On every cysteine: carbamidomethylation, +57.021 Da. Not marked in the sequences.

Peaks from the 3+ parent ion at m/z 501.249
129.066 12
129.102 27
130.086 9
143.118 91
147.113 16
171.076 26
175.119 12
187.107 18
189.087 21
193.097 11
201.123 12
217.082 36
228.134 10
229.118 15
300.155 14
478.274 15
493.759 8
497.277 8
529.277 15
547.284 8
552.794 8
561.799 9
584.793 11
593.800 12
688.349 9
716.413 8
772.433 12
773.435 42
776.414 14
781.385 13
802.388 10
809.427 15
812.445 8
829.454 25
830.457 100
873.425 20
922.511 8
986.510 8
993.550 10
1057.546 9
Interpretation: TDVEALANHM(+15.99)EKK, high, 99%
Mods: oxidation on M10; Monoisotopic mass: 1500.7242 Da; Explained intensity: 38%; Bond coverage: 8 of 12; Measured neutral mass: 1500.725 Da; Order not fixed by the main ion series: T1-D2, H9-K12
Fragment annotation:
b(2)+	217.082
y(1)-H2O+	129.102
a(2)+	189.087
y(7)+	873.425
y(1)+	147.113
y(9)++	529.277
y(7)-CH4SO+	809.427
int. VEA	300.155
y(10)++	593.800
y(10)-H2O++	584.793
y(9)-CH4SO+	993.550
y(6)+	802.388
y(9)+	1057.546
y(5)+	688.349
y(1)-NH3+	130.086
y(10)-CH4SO++	561.799
y(8)+	986.510
y(9)-CH4SO++	497.277
y(8)-CH4SO+	922.511
y(8)++	493.759

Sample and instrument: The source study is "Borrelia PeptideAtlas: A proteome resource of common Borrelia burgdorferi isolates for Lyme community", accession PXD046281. Sample origin: Borreliella burgdorferi.